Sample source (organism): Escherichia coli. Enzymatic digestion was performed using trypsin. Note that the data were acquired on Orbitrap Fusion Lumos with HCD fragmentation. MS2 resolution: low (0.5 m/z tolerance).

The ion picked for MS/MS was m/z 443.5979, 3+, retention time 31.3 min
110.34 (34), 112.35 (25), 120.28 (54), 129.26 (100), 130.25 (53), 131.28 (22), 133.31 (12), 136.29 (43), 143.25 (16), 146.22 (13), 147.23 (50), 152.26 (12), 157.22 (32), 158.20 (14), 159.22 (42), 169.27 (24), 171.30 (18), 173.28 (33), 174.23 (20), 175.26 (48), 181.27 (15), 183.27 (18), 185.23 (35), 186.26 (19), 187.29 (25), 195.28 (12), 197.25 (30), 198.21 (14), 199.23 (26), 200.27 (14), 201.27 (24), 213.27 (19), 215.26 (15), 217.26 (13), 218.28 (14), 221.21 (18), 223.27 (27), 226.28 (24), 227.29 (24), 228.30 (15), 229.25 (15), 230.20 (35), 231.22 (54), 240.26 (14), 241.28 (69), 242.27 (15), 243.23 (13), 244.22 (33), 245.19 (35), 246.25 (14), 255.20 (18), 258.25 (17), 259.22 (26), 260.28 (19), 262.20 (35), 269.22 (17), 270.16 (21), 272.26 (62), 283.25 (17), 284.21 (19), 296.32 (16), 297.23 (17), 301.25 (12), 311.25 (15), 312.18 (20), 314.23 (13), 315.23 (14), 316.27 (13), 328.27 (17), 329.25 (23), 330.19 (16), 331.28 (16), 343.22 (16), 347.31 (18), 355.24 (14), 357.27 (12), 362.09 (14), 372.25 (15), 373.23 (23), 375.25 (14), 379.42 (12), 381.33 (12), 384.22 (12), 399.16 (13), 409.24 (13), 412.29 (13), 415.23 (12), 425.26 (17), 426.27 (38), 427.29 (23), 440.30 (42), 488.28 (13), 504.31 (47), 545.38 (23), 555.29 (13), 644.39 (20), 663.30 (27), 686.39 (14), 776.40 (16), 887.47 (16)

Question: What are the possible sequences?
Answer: VSAALDKVGLLDK
Chance of being right: 0.99

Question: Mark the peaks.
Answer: 147.23 [y_1], 159.22 [a_2], 230.20 [a_3], 258.25 [b_3 or y_7³⁺], 262.20 [y_2], 329.25 [b_4], 343.22 [b_7²⁺], 375.25 [y_3], 488.28 [y_4], 545.38 [y_5], 644.39 [y_6], 887.47 [y_8]

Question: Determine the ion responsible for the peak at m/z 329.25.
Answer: m/z 329.25 is b_4: the first 4 residues (VSAA), charge 1+.

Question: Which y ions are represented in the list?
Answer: y1, y2, y3, y4, y5, y6 and y8.

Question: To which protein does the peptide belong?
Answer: Cell division ATP-binding protein FtsE (ftsE, P0A9R9), residues 118 to 130.